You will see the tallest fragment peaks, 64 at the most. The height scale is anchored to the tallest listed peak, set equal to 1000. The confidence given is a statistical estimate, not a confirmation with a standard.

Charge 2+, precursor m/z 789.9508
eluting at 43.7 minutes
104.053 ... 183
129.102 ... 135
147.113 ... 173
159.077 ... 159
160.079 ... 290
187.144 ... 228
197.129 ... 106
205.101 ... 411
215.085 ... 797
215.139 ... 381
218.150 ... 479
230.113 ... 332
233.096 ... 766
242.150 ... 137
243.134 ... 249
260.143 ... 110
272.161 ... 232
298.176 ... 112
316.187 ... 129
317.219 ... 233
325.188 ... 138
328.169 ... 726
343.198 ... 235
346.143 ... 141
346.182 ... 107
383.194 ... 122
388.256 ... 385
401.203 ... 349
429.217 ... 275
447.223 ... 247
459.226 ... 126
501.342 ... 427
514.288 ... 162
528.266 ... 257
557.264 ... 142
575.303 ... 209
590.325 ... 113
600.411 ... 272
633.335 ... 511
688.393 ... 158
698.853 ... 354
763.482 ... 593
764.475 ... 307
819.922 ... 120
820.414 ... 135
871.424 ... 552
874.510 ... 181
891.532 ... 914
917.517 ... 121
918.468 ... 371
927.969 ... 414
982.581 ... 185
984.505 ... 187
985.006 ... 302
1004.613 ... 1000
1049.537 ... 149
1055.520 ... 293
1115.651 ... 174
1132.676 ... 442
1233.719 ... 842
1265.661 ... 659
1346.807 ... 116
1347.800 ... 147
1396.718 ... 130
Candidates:
- MTITQLQYVLAVAK | 0.99
Chemical formula: C72H123N17O20S; Precursor error: +1.2 ppm; Share of listed intensity explained: 61%; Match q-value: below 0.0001; Protein: Transcriptional regulator, LysR family (Celly_2508, F0RI44); Species: Cellulophaga lytica; Precursor neutral mass: 1577.887 Da; Order taken from the database: M1-T2
Peak assignments: 104.053 -> imm. M, 129.102 -> y1-H2O, 147.113 -> y1, 187.144 -> internal TI-CO, 197.129 -> internal TI-H2O, 205.101 -> a2, 215.085 -> b2-H2O, 215.139 -> internal TI, 218.150 -> y2, 230.113 -> internal TQ, 233.096 -> b2, 242.150 -> internal QL, 298.176 -> internal TIT-H2O, 316.187 -> internal TIT, 317.219 -> y3, 325.188 -> internal ITQ-H2O, 328.169 -> b3-H2O, 343.198 -> internal ITQ, 346.182 -> b3, 388.256 -> y4, 429.217 -> b4-H2O, 447.223 -> b4, 501.342 -> y5, 600.411 -> y6, 763.482 -> y7, 874.510 -> y8-NH3, 891.532 -> y8, 1004.613 -> y9, 1115.651 -> y10-NH3, 1132.676 -> y10, 1233.719 -> y11, 1346.807 -> y12, 1347.800 -> y12 M+1

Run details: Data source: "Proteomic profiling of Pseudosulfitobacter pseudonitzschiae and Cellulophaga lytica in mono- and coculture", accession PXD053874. Species listed for the study: Cellulophaga lytica and Pseudosulfitobacter pseudonitzschiae. Enzymatic digestion was performed using trypsin. The instrument in this experiment was Orbitrap Exploris 480; ions were fragmented by HCD.